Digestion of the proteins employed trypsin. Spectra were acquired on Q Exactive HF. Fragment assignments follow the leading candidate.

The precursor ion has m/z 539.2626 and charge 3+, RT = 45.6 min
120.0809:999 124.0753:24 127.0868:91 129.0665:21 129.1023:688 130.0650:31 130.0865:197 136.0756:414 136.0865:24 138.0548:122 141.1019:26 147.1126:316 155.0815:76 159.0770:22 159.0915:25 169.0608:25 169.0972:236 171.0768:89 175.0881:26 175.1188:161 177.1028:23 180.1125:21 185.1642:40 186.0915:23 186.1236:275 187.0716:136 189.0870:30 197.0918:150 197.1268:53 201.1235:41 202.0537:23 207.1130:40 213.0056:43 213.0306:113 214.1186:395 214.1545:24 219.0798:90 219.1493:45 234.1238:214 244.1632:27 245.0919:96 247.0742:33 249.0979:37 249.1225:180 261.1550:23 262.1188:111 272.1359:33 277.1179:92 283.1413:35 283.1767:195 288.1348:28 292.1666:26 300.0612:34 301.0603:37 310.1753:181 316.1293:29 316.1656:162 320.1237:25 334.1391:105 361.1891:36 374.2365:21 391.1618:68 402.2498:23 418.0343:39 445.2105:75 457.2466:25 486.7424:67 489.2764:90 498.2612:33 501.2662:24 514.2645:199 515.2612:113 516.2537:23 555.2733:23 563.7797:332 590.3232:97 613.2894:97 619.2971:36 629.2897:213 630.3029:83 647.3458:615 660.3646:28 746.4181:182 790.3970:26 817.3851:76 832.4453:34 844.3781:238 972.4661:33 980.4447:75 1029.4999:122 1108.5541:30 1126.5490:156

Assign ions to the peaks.
147.1126 [y1], 310.1753 [y2], 457.2466 [y3], 514.2645 [y4], 629.2897 [y5], 844.3781 [y7], 972.4661 [y8], 486.7424 [y8^2], 1029.4999 [y9], 1126.5490 [y10], 563.7797 [y10^2], 214.1186 [b2], 361.1891 [b3], 129.1023 [y1-H2O], 130.0865 [y1-NH3], 292.1666 [y2-H2O], 249.1225 [y4-NH3^2], 1108.5541 [y10-H2O], 555.2733 [y10-NH3^2], 619.2971 [y11-H2O^2], 197.0918 [b2-NH3], 186.1236 [a2], 127.0868 [int(PG-CO)], 155.0815 [int(PG)], 234.1238 [int(NF-CO)], 262.1188 [int(NF)], 277.1179 [int(FE)], 283.1767 [int(PGK)], 320.1237 [int(N[Deamidated]GF)], 391.1618 [int(NFE)], 613.2894 [int(PGKSQN[Deamidated])], 120.0809 [Imm-F], 136.0756 [Imm-Y]

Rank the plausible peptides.
* VNFEPGKSQN[Deamidated]GFYK - 99%

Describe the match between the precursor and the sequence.
A theoretical m/z of 539.2632 puts the error at -1.1 ppm.

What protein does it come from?
Uncharacterized protein (DPMN_187041, A0A9D4I8P9), residues 180 to 193.